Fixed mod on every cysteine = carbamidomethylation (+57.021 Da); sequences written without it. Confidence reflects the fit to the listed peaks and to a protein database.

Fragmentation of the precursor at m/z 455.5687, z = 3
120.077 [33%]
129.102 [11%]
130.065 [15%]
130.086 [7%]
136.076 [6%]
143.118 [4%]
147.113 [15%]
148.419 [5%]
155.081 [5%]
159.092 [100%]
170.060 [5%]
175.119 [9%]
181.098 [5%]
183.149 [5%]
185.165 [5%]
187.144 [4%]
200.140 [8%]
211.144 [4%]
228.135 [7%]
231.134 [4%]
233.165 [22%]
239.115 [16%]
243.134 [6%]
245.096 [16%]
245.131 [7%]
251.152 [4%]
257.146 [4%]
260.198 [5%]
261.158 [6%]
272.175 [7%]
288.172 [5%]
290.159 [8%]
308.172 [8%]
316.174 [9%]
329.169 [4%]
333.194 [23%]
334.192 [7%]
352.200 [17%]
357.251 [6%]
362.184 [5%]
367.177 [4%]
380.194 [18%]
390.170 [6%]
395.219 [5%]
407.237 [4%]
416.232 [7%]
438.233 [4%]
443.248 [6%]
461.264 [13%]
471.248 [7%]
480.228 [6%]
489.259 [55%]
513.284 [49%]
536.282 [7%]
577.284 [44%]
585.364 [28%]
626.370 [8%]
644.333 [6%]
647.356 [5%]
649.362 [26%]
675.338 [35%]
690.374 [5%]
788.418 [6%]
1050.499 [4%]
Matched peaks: 147.113 y1 +K | 333.194 y2 +W | 480.228 y3 +M[+15.9949] | 577.284 y4 +P | 690.374 y5 +L | 239.115 b2 +HT | 352.200 b3 +I | 489.259 b4 +H | 245.131 b4^2 | 675.338 b5 +W | 788.418 b6 +L | 443.248 b7^2 +P | 129.102 y1-H2O | 130.086 y1-NH3 | 416.232 y3-CH4SO | 513.284 y4-CH4SO | 626.370 y5-CH4SO | 334.192 b3-H2O | 471.248 b4-H2O | 329.169 b5-H2O^2 | 461.264 a4 | 183.149 LP-CO internal | 211.144 LP internal | 245.096 PM[+15.9949] internal | 251.152 IH internal | 159.092 imm(W)
Proposed sequence: HTIHWLPM[+15.9949]WK
ID confidence: 99%
Elemental formula: C66H93N17O13S; Precursor error: -1.2 ppm; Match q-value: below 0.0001; From protein: NADH dehydrogenase [ubiquinone] 1 alpha subcomplex subunit 9, mitochondrial (g.19242, A0A1B6FU20); Measured neutral mass: 1363.684 Da; Order not shown by the fragments: H1-T2

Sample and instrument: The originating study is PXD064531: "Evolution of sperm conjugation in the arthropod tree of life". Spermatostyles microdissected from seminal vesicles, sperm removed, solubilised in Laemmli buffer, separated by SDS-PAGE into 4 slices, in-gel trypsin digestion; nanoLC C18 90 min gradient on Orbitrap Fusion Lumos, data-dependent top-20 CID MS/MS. Conditions of this sample: organism: Cuerna striata; material: spermatostyles (pooled from several males); extract: SDS-PAGE gel slice, in-gel tryptic digest; fraction: gel slice 2. The proteins had been digested by trypsin. These spectra were measured on Orbitrap Fusion Lumos.